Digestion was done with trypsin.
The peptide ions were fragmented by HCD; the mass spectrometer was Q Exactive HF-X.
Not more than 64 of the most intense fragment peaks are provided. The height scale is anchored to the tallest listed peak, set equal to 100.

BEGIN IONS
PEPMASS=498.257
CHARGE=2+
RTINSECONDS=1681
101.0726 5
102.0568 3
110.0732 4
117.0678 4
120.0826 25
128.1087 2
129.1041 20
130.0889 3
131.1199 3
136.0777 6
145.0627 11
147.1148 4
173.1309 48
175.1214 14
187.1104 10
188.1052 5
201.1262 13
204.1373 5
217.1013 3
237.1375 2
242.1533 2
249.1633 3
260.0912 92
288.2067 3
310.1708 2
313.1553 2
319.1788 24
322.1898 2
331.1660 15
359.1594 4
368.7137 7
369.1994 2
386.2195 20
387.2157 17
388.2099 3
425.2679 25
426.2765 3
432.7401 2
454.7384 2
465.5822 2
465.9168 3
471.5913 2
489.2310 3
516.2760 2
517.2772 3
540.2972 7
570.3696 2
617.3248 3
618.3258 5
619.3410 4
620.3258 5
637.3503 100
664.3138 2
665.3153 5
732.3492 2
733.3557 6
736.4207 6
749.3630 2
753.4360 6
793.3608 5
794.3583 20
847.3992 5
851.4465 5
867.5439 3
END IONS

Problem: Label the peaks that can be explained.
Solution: 175.1214: y1 +R | 288.2067: y2 +L | 425.2679: y3 +H | 540.2972: y4 +D | 637.3503: y5 +P | 319.1788: y5^2 | 736.4207: y6 +V | 368.7137: y6^2 | 851.4465: y7 +D | 454.7384: y8^2 +G | 145.0627: b2 +SG | 260.0912: b3 +D | 359.1594: b4 +V | 619.3410: y5-H2O | 620.3258: y5-NH3 | 310.1708: y5-H2O^2 | 117.0678: a2 | 331.1660: a4 | 110.0732: imm. H

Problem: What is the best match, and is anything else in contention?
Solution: SGDVPDHLR, probability 99%

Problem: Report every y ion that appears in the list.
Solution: y1, y2, y3, y4, y5, y6, y7 and y8.

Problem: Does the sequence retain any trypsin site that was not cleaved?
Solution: Missed sites: 0.